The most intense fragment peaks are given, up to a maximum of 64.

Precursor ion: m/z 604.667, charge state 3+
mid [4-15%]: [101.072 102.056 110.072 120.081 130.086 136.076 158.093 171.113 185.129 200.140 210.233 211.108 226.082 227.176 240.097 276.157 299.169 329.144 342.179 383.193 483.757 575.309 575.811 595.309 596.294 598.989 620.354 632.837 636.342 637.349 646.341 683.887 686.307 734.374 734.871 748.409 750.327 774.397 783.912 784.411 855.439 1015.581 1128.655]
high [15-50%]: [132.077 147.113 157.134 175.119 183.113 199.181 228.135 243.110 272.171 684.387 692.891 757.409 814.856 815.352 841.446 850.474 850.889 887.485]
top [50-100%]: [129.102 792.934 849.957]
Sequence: INAEQQLKIQELQEK, probability 0.99
PTMs: none
Formula: C78H134N22O27
Calculated mass: 1810.9789 Da
Explained intensity: 56%
Organism: Homo sapiens
Precursor neutral mass: 1810.979 Da
Order taken from the database: E11-Q13
Assigned peaks:
849.96  y14^2
792.93  y13^2
129.10  y1-H2O
841.45  y14-NH3^2
228.14  b2
757.41  y12^2
684.39  y11-NH3^2
692.89  y11^2
147.11  y1
887.49  y7
575.81  b10-NH3^2 iso1
1015.58  y8
774.40  y6
683.89  y11-H2O^2
211.11  b2-NH3
276.16  y2
200.14  a2
575.31  b10-NH3^2
620.35  y10-NH3^2
784.41  y13-NH3^2
646.34  y5
101.07  immonium Q
598.99  p-NH3^3
102.06  immonium E
130.09  y1-NH3
299.17  b3
1128.66  y9
329.14  int(AEQ)
748.41  y12-H2O^2

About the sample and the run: The sample derives from Homo sapiens. Conditions of this sample: material: cultured breast cancer cells. Digestion: trypsin. Fragmentation was carried out by HCD.